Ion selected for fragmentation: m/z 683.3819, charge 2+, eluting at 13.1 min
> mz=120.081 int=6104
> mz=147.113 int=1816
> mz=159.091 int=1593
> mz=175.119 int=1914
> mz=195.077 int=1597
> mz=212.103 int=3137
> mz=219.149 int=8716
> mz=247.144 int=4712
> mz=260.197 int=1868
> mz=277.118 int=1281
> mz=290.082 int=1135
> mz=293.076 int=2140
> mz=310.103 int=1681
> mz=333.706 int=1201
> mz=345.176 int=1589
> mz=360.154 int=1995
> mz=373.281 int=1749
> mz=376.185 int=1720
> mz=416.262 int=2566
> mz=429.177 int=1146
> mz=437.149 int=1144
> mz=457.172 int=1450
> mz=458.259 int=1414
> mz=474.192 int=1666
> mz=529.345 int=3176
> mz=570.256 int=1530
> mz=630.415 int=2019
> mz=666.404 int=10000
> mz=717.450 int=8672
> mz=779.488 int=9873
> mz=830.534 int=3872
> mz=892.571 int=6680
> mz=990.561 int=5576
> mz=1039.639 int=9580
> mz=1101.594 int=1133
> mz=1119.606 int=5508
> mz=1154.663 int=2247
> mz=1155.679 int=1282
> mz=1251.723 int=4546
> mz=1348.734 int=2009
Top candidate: NPDFLLHIIQR (prob. 0.90)
Molecular formula: C63H100N18O16
Explained intensity: 53%
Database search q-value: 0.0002
Observed mass: 1364.749 Da
Order not shown by the fragments: I9-Q10
Fragment assignments: Imm-F at 120.081, y1 at 175.119, b2-NH3 at 195.077, b2 at 212.103, b3-NH3 at 310.103, y5++ at 333.706, internal PDF at 360.154, internal DFL at 376.185, y3 at 416.262, b4-NH3 at 457.172, y4 at 529.345, b5-NH3 at 570.256, y5 at 666.404, y6 at 779.488, y7 at 892.571, y8 at 1039.639, y9 at 1154.663, y10 at 1251.723

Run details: The proteins had been digested by trypsin. Acquisition was done on Orbitrap Fusion Lumos.